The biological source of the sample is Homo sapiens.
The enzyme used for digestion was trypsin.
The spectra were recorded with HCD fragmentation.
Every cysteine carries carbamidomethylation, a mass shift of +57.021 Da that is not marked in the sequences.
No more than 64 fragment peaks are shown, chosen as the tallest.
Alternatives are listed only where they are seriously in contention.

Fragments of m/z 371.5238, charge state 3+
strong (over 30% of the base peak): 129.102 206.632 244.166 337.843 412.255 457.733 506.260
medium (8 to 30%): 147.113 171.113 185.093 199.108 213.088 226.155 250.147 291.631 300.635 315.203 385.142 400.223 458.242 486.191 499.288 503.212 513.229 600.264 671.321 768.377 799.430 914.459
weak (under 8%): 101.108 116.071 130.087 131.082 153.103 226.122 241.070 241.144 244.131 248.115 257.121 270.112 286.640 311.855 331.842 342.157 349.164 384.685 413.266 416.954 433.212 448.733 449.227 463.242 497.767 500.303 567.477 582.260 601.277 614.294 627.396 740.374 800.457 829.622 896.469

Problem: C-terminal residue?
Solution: Lysine, symbol K.

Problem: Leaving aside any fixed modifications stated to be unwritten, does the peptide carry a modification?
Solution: Yes, record deamidation on N5.

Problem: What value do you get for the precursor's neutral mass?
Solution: 1111.550 Da, i.e. (m/z − 1.00728) × 3.

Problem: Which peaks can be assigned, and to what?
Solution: {"147.113": "y1", "244.166": "y2", "315.203": "y3", "412.255": "y4", "206.632": "y4^2+", "499.288": "y5", "250.147": "y5^2+", "799.430": "y8", "400.223": "y8^2+", "914.459": "y9", "457.733": "y9^2+", "506.260": "y10^2+", "337.843": "y10^3+", "199.108": "b2", "129.102": "y1-H2O", "130.087": "y1-NH3", "226.155": "y2-H2O", "241.144": "y5-H2O^2+", "342.157": "b7-H2O^2+", "171.113": "a2", "185.093": "int. SP", "213.088": "int. PD", "244.131": "int. N[+0.9840]K", "513.229": "int. PDGN[+0.9840]K", "600.264": "int. PDGN[+0.9840]KS", "101.108": "K immonium"}

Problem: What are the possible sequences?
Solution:
1. TPDGN[+0.9840]KSPAPK | 99%